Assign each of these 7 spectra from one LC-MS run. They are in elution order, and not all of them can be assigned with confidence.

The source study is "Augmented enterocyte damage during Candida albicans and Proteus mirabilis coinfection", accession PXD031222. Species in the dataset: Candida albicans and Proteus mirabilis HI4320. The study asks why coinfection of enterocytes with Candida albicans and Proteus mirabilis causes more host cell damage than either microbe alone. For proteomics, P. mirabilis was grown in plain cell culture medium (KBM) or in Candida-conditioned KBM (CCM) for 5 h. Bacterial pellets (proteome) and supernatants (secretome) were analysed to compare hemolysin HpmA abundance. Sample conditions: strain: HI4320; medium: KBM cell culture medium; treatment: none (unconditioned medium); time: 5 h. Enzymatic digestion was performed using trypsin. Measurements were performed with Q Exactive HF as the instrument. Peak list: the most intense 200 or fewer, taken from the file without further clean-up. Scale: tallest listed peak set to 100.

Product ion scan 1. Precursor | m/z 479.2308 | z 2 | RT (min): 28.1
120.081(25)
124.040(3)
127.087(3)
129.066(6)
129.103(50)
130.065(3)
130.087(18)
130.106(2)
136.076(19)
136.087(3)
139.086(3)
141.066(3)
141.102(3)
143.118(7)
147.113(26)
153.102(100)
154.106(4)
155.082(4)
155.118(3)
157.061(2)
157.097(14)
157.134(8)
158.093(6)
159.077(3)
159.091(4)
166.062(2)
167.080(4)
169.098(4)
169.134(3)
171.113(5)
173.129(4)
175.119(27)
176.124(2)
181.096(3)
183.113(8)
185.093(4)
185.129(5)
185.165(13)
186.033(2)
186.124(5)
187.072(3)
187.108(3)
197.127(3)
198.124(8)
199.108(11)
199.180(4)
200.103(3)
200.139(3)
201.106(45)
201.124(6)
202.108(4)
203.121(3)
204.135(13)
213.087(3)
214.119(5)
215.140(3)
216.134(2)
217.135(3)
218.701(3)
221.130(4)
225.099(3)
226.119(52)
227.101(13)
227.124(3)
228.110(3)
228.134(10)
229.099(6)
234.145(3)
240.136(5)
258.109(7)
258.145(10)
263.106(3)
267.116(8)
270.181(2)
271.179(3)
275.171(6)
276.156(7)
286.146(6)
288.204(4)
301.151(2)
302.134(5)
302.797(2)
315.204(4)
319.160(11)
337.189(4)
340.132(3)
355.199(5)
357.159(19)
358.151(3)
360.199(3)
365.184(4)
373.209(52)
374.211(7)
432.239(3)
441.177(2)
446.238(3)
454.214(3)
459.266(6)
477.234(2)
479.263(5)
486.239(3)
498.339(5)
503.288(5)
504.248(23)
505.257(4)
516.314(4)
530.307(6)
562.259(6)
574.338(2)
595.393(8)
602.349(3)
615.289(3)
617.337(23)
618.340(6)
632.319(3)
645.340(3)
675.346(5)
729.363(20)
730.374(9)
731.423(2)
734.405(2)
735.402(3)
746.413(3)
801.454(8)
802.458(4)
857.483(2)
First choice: no peptide assigned

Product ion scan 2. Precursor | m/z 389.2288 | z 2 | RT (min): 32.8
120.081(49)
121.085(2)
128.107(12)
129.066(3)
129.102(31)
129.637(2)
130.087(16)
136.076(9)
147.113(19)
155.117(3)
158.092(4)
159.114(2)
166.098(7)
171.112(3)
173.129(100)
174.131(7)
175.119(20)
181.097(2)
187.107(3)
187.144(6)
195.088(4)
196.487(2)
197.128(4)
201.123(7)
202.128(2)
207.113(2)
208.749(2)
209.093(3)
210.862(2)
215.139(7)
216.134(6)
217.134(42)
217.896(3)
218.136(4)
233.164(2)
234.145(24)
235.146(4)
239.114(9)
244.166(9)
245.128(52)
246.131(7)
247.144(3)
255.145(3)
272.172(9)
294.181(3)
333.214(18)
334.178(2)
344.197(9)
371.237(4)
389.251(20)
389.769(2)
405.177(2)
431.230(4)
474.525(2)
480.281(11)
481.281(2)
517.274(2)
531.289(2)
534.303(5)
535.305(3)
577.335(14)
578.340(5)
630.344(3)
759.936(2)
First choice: TVPFVSK
Confidence: 80%
Next best: none of these, 20%
What each peak is: 120.081: imm. F, 121.085: imm. F isotope, 129.102: y1-H2O+, 130.087: y1-NH3+, 147.113: y1+, 159.114: int(VS-CO), 173.129: a2+, 174.131: a2+ isotope, 187.107: int(VS), 197.128: int(VP), 201.123: b2+, 202.128: b2+ isotope, 216.134: y2-H2O+, 217.134: int(PF-CO), 218.136: int(PF-CO) isotope, 234.145: y2+, 235.146: y2+ isotope, 245.128: int(PF), 246.131: int(PF) isotope, 247.144: int(FV), 333.214: y3+, 334.178: int(FVS), 344.197: int(VPF), 431.230: int(PFVS), 480.281: y4+, 481.281: y4+ isotope, 577.335: y5+, 578.340: y5+ isotope

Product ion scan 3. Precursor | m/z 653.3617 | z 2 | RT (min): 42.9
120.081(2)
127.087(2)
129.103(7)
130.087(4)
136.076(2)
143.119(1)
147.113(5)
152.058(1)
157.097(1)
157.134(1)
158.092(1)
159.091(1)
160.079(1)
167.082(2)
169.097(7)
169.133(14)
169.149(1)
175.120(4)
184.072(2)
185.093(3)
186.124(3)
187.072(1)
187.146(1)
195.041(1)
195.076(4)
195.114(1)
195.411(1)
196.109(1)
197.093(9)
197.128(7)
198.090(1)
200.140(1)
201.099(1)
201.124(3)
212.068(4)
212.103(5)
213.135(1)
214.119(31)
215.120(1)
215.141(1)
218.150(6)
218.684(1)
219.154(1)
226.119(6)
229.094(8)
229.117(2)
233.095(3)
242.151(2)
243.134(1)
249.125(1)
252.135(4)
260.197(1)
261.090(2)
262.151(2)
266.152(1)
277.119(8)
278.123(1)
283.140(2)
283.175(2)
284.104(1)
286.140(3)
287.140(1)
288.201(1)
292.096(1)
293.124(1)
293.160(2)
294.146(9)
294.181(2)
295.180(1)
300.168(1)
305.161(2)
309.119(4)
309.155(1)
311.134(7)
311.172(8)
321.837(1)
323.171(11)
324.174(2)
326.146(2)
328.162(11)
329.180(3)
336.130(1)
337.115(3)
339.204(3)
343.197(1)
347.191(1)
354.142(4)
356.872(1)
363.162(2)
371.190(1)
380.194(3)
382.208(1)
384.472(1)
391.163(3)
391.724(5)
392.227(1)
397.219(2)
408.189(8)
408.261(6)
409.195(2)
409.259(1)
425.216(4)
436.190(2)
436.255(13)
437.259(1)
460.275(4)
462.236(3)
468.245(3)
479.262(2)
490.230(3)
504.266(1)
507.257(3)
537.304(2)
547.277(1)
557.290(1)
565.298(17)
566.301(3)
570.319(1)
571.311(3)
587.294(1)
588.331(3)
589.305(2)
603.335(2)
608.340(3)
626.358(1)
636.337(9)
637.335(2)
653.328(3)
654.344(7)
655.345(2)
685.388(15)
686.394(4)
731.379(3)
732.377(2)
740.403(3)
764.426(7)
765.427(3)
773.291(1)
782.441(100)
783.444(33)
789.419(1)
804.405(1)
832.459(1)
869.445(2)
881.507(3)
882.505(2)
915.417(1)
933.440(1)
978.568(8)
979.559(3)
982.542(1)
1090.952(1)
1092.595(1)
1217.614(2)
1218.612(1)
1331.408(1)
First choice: not identified

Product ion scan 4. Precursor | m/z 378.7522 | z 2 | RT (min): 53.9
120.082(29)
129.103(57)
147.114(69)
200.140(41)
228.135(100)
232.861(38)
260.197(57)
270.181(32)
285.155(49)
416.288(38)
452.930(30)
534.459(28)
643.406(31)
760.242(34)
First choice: INIGVLK
Confidence: 95%
Next best: none
Share of listed intensity explained: 70%
Protein match: Probable aminohydrolase (PMI3674, B4EXM4)
Species: Proteus mirabilis
Stretches of unproven order: I1-N2, G4-V5
What each peak is: 129.103: y1-H2O+, 147.114: y1+, 200.140: a2+, 228.135: b2+, 260.197: y2+, 270.181: int(IGV), 285.155: int(NIG), 416.288: y4+

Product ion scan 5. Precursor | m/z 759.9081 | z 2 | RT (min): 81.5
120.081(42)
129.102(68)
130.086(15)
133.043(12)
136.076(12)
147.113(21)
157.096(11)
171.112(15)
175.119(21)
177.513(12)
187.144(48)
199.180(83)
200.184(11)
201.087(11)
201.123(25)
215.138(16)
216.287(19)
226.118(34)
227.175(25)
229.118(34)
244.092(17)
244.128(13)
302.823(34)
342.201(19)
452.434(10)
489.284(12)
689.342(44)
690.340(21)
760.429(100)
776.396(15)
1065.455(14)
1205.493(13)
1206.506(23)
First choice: no peptide assigned

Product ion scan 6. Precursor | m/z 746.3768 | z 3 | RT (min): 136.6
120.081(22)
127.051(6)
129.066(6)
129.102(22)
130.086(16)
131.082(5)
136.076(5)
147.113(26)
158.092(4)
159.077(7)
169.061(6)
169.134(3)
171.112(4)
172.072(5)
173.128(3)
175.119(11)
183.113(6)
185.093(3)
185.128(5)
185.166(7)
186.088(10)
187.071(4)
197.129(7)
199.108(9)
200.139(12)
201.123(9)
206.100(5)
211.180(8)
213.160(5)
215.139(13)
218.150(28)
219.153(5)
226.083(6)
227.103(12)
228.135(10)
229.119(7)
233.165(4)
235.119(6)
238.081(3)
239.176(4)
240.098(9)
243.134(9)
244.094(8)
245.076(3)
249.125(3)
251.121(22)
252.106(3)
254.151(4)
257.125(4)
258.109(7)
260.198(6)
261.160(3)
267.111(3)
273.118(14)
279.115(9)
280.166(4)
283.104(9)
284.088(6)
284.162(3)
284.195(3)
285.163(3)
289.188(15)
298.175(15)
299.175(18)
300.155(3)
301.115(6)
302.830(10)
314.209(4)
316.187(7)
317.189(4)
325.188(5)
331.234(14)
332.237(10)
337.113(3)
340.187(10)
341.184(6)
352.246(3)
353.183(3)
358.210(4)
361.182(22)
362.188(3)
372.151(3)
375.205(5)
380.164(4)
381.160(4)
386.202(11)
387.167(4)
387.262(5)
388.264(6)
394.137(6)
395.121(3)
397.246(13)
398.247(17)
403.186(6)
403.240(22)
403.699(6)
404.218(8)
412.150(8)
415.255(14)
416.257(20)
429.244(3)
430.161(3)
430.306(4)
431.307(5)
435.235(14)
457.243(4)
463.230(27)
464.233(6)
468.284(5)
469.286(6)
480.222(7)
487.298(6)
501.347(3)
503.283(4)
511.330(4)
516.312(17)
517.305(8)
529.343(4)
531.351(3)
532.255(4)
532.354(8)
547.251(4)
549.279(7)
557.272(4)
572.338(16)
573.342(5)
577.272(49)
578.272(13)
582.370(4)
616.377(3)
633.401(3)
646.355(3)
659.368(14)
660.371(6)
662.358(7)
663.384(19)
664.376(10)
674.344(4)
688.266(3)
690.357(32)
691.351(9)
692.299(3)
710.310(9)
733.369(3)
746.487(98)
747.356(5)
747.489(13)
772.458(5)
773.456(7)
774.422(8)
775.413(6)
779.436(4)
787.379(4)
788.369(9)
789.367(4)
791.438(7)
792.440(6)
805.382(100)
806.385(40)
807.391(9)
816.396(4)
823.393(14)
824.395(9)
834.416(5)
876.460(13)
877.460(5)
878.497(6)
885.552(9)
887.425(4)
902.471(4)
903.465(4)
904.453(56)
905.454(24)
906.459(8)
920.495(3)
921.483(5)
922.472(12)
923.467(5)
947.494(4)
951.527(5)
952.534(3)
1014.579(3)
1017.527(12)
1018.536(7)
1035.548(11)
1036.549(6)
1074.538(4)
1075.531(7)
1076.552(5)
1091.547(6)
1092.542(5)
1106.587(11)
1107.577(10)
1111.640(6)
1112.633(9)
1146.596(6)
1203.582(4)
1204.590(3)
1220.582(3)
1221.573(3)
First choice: no confident match

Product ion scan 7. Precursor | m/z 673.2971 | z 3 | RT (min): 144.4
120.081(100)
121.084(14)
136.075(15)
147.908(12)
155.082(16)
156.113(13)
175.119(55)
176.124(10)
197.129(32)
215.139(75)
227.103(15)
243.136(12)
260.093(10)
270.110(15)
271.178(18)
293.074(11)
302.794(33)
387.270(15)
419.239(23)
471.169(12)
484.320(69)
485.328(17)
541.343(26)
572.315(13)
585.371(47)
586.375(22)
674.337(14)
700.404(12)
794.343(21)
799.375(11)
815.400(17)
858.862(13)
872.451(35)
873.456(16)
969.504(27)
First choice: no confident match